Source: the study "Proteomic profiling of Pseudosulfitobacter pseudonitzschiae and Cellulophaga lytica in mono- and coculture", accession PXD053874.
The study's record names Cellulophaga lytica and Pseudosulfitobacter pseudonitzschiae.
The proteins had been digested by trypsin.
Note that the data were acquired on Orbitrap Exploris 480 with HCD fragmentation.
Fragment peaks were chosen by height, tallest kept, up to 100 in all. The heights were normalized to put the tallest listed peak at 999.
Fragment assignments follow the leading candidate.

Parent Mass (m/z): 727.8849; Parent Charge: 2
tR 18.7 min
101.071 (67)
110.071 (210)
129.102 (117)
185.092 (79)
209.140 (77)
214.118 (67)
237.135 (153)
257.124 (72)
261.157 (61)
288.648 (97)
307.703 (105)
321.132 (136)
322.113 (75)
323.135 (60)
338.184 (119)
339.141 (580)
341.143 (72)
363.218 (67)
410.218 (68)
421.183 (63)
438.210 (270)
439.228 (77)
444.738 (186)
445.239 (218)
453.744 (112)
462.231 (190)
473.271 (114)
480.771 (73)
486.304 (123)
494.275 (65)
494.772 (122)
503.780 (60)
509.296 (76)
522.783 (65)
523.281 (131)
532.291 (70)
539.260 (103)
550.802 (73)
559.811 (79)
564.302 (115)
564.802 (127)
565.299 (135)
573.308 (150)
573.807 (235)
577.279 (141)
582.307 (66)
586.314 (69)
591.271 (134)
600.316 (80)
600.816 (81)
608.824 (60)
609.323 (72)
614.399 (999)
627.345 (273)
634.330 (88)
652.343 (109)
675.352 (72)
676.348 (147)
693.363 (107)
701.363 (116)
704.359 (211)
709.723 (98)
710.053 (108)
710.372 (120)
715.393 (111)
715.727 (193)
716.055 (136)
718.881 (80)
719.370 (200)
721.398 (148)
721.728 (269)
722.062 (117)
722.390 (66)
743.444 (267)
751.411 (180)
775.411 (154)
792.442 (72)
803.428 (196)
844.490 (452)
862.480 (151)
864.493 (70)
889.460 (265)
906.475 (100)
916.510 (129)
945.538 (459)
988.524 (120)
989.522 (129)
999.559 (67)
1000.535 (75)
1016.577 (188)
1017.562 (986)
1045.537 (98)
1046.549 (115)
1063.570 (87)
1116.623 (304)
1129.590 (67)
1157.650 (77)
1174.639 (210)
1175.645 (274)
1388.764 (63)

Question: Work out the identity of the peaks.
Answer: 110.071 imm. H; 129.102 y1-H2O; 261.157 y2; 321.132 b3-H2O; 322.113 b3-NH3; 338.184 internal HVT; 339.141 b3; 410.218 a4; 421.183 b4-NH3; 438.210 b4; 462.231 y4; 539.260 b5; 591.271 y5; 627.345 y11(2+); 634.330 b6-H2O; 652.343 b6; 704.359 y6; 718.881 precursor-H2O(2+); 719.370 precursor-NH3(2+); 751.411 b7; 803.428 y7; 864.493 b8; 916.510 y8; 999.559 y9-H2O; 1000.535 y9-NH3; 1017.562 y9; 1116.623 y10

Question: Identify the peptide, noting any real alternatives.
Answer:
  SNHVTLVLESNNK (secure)
Likely interfering peptide: QGATVHVVNVGTATTEPTIRK, charge 3, m/z 727.07; its peaks: 257.124 b3; 614.399 y5; 743.444 y6; 792.442 b8; 844.490 y7; 906.475 b9; 945.538 y8; 1016.577 y9; 1174.639 y11